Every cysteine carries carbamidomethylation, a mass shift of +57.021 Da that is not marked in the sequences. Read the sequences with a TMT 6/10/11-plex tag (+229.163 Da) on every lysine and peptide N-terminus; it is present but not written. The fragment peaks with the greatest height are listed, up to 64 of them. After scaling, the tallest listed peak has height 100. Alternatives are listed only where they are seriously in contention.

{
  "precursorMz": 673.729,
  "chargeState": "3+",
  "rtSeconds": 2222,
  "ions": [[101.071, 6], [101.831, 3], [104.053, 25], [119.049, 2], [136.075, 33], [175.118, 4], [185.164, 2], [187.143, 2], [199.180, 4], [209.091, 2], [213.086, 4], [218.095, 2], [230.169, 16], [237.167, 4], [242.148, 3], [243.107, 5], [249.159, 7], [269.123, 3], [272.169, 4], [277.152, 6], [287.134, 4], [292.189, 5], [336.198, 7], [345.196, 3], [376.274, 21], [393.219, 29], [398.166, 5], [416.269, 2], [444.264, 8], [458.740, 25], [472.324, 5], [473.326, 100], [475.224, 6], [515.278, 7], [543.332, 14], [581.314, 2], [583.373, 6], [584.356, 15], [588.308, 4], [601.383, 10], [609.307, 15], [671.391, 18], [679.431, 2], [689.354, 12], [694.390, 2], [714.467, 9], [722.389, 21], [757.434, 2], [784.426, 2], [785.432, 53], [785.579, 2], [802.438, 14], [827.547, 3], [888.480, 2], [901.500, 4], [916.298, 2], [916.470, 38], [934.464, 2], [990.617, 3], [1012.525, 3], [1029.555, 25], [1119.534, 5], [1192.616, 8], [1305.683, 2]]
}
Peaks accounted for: imm Q at 101.07, imm M at 104.05, imm Y at 136.08, whole tag at 230.17, y2^2+ at 237.17, int. LQ at 242.15, int. QN at 243.11, int. LY-28 at 249.16, int. LY at 277.15, b1 at 345.20, y1 at 376.27, a2 at 416.27, b2 at 444.26, y2 at 473.33, b3 at 543.33, y3-18 at 583.37, y3-17 at 584.36, y3 at 601.38, b4 at 671.39, y4 at 714.47, a5 at 757.43, b5 at 785.43, y5 at 827.55, a6 at 888.48, b6 at 916.47, y6 at 990.62, b7-17 at 1012.53, b7 at 1029.56, b8 at 1192.62
Proposed peptide: DVVQNMLYLLQPK
Confidence in the match: 0.99
Theoretical neutral mass: 2018.1640 Da | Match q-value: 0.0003 | Neutral mass: 2018.165 Da | Order not fixed by the main ion series: none

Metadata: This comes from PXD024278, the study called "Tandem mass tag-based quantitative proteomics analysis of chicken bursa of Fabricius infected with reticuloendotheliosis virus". The sample was taken from Gallus gallus. Experimental condition: strain: specific-pathogen-free chicken; material: bursa of Fabricius; fraction: 8. Enzyme used for proteolysis: trypsin. Measured on Q Exactive Plus (HCD).